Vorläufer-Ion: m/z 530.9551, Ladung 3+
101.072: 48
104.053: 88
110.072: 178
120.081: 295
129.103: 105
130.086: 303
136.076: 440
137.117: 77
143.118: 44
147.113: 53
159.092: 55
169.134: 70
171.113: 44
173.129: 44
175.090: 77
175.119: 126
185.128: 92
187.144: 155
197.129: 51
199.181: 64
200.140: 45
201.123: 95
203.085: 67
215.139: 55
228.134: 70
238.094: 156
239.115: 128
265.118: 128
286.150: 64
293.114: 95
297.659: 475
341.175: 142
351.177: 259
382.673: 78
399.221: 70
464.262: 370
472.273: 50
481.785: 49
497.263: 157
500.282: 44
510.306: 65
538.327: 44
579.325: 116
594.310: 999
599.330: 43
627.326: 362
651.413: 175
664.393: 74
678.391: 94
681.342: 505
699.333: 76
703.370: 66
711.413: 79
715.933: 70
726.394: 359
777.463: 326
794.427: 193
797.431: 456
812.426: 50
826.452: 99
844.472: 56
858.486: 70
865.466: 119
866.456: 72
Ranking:
1. [Carbamyl]-GHLLYVALSPGQHR | near certain, 99%
Monoisotopic mass: 1589.8427 Da; Error: +0.5 ppm; Source protein: Phosphoribosylformylglycinamidine synthase (PFAS, O15067); Observed mass: 1589.843 Da; Order taken from the database: G1-H2, G11-H13
Assigned peaks: Imm-Q = 101.07; Imm-H = 110.07; Imm-Y = 136.08; int(VA-CO) = 143.12; int(VA) = 171.11; int(LS-CO) = 173.13; y1 = 175.12; int(AL) = 185.13; int(LS) = 201.12; b2 = 238.09; y5^2 = 297.66; y6^2 = 341.18; b3 = 351.18; b7^2 = 399.22; b4 = 464.26; y4 = 497.26; y5 = 594.31; a5 = 599.33; b5 = 627.33; y6 = 681.34; b6 = 726.39; y7 = 794.43; b7 = 797.43; y8 = 865.47

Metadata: Taxon: Homo sapiens. The sample: strain: Jurkat; extract: K-GG peptide immunoprecipitation; method: SILAC triple labelling (light/medium/heavy), basic reversed-phase fractionation; fraction: basic reversed-phase fraction 3. The protease here was trypsin. These are HCD spectra.